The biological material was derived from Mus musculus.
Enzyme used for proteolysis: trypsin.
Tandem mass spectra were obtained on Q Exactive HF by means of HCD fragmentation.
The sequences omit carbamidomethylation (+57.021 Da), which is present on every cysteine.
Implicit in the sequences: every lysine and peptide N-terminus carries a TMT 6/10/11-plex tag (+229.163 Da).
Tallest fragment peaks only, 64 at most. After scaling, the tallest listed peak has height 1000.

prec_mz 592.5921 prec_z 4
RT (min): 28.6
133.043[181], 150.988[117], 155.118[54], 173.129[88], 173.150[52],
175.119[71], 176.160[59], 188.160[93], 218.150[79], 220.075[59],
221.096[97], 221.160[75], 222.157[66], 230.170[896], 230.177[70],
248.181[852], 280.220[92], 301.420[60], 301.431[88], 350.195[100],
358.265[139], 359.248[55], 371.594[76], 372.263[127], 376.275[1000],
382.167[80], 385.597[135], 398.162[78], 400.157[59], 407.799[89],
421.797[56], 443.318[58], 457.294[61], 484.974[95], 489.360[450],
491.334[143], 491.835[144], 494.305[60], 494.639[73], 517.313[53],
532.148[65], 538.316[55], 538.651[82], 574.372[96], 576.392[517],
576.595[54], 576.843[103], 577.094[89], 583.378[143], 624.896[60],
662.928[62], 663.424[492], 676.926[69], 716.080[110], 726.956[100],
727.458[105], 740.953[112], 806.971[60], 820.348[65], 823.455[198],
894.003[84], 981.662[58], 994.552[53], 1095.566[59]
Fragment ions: {"133.04": "imm C(cam)", "230.17": "cleaved tag", "358.27": "y1-H2O+", "359.25": "y1-NH3+", "372.26": "b3++", "376.28": "y1+", "421.80": "b4++", "489.36": "y2+", "491.33": "b5-NH3++", "491.84": "b5-NH3++ iso1", "576.39": "y3+", "576.60": "precursor-CH4SO++++", "576.84": "precursor-CH4SO++++ iso1", "577.09": "precursor-CH4SO++++ iso2", "583.38": "b7-NH3++", "663.42": "y4+", "823.46": "y5+", "981.66": "b5-NH3+"}
Sequence: KGVVRPSM(ox)SQCSSLK
Confidence in the match: 0.75
Competing matches: KGVVRP(ox)SMSQCSSLK (confidence 0.25)
Source protein: IQ motif and SEC7 domain-containing protein 1 (Iqsec1, Q8R0S2)